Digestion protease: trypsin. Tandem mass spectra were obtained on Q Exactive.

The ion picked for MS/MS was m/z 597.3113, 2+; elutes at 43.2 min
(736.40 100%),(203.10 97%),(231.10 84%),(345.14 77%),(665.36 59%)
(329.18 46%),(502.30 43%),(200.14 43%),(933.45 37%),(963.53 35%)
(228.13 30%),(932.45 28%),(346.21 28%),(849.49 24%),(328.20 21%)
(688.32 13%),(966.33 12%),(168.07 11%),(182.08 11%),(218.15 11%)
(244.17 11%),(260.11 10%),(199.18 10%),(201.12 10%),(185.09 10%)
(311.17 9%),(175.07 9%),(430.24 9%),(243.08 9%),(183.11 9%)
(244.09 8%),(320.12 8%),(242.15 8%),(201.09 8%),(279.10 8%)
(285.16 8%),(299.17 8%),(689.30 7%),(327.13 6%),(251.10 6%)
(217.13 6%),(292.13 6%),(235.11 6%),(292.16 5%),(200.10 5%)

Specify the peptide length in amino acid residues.
Its length is 11 residues.

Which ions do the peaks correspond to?
218.15,y2
346.21,y3
502.30,y5
665.36,y6
736.40,y7
849.49,y8
963.53,y9
231.10,b2
345.14,b3
200.14,y2-H2O
201.12,y2-NH3
328.20,y3-H2O
329.18,y3-NH3
327.13,b3-H2O
203.10,a2
200.10,internal-QA
228.13,internal-NI
235.11,internal-AY
244.09,internal-EN
285.16,internal-GVQ
292.13,internal-AYG
299.17,internal-NIA

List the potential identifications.
TENIAYGVQAK
ID confidence: high
Competing matches: none

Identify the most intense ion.
You are looking at y7 at m/z 736.40, which corresponds to the last 7 residues (AYGVQAK), charge 1+.

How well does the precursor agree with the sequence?
The error is -0.6 ppm, given a calculated m/z of 597.3117.